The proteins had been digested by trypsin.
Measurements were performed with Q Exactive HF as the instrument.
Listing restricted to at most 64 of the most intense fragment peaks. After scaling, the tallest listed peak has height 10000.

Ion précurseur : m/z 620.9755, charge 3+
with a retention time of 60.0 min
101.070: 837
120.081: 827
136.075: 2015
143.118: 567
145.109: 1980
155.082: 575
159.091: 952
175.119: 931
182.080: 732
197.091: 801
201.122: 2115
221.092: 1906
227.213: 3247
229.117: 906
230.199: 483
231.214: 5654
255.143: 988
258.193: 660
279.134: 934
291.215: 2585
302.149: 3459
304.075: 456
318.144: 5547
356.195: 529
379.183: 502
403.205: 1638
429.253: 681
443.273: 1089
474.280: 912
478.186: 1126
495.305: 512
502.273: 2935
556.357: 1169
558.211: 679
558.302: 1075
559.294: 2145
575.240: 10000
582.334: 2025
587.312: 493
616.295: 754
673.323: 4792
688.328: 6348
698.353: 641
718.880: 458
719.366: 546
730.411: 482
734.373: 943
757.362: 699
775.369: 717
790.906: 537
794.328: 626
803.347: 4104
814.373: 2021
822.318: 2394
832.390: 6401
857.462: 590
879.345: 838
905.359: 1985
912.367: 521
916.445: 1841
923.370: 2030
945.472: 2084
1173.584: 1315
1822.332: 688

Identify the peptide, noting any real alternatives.
- [+144.1021]-SGNVGESGLIDLPGC[+45.9877]PR: firm, 99%

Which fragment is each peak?
175.119 -> y1 +R, 478.186 -> y4 +GC[+45.9877]P, 575.240 -> y5 +P, 803.347 -> y7 +DL, 916.445 -> y8 +I, 403.205 -> b3 +[+144.1021]-SGN, 502.273 -> b4 +V, 559.294 -> b5 +G, 775.369 -> b7 +ES, 832.390 -> b8 +G, 945.472 -> b9 +L, 1173.584 -> b11 +ID, 255.143 -> y2-NH3, 558.211 -> y5-NH3, 757.362 -> b7-H2O, 814.373 -> b8-H2O, 474.280 -> a4, 155.082 -> int. PG, 201.122 -> int. ID-CO, 229.117 -> int. ID, 304.075 -> int. PGC[+45.9877], 145.109 -> intact tag

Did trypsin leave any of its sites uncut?
No.